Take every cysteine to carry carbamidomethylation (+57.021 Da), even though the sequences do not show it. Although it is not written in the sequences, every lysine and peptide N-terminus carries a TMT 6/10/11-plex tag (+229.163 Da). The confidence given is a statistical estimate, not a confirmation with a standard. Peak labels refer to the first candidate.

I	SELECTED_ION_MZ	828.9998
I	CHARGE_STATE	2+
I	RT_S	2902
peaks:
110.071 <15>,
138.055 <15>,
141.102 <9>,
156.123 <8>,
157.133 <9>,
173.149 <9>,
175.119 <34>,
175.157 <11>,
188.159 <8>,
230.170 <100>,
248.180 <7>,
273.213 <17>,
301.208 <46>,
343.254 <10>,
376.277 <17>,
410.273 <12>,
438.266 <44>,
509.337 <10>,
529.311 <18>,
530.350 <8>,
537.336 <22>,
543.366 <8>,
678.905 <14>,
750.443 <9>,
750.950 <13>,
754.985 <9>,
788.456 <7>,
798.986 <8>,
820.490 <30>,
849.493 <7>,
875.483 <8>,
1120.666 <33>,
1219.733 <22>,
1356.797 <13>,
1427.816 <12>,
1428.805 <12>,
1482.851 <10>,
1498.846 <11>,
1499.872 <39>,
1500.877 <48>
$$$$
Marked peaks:
  175.119 y1+ +R
  529.311 y5+
  1120.666 y8+ +SFK
  1219.733 y9+ +V
  1356.797 y10+ +H
  678.905 y10++
  301.208 b1+ +A
  438.266 b2+ +H
  537.336 b3+ +V
  273.213 a1+
  410.273 a2+
  509.337 a3+
  820.490 p-NH3++
  110.071 imm H
  230.170 whole tag
Peptide: AHVSFKPSVAR
Probability correct: 99%
Modified residues: only the fixed ones
Calculated mass: 1655.9877 Da
Precursor error: -1.6 ppm
Share of listed intensity explained: 58%
Cleavages seen: 5 of 10
Precursor neutral mass: 1655.985 Da

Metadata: The sample was prepared from Canis lupus. Serum proteomes of dogs were compared across four groups: healthy controls, idiopathic epilepsy with antiepileptic medication, idiopathic epilepsy without medication, and structural epilepsy. Samples were labeled with TMT six-plex and pooled with an internal standard. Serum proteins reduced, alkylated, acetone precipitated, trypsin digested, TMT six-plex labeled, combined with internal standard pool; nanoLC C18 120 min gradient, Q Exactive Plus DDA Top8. Experimental condition: material: serum. Protease: trypsin.